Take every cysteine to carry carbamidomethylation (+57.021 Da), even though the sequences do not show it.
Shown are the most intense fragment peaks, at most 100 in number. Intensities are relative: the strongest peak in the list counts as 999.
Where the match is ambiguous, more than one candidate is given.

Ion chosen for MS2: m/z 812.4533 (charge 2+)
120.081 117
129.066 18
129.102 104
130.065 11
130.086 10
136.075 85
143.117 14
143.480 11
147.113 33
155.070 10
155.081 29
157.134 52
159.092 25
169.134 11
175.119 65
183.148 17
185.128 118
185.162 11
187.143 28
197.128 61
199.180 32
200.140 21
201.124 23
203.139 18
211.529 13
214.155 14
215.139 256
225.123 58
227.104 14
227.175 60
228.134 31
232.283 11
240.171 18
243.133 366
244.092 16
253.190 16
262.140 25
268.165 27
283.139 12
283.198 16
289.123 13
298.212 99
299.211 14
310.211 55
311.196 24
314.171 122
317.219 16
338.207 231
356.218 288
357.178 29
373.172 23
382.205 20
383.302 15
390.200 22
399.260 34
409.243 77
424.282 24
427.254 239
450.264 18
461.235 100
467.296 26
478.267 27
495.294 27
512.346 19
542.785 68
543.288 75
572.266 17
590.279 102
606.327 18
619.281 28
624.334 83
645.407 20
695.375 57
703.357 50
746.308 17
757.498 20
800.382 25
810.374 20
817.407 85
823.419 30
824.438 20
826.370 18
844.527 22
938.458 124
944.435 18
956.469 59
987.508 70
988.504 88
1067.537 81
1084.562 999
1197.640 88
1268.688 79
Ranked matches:
- ELLALPGINLEAQDK - 99%
Modifications: none
Elemental formula: C72H122N18O24
Matched intensity: 75%
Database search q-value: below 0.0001
Source protein: TRPA1 (MEDL_34026, A0A8S3SII9)
Observed mass: 1622.892 Da
Order not fixed by the main ion series: E1-L2, G7-I8
Peak identities: y1-H2O 129.102, y1-NH3 130.086, y1 147.113, int(PG) 155.081, int(LA-CO) 157.134, int(LA) 185.128, int(LL-CO) 199.180, int(IN-CO) 200.140, a2 215.139, b2-H2O 225.123, int(LL) 227.175, int(IN) 228.134, b2 243.133, int(QD) 244.092, y2 262.140, int(LPG) 268.165, int(LLA) 298.212, int(LEA) 314.171, b3-H2O 338.207, b3 356.218, int(NLE) 357.178, y3-NH3 373.172, int(PGIN) 382.205, y3 390.200, a4 399.260, b4-H2O 409.243, b4 427.254, y4 461.235, int(PGINL) 495.294, y10²⁺ 542.785, y10²⁺ M+1 543.288, y5-H2O 572.266, y5 590.279, int(PGINLE) 624.334, y6 703.357, y7-NH3 800.382, y7 817.407, y9 987.508, y10-NH3 1067.537, y10 1084.562, y11 1197.640, y12 1268.688

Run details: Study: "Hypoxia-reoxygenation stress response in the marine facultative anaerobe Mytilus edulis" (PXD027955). Biological source: Mytilus edulis. The sample: material: digestive gland mitochondria; extract: phosphoprotein enrichment; treatment: hypoxia-reoxygenation (10 min anoxia, 15 min reoxygenation). Digestion protease: trypsin. Spectra from Q Exactive.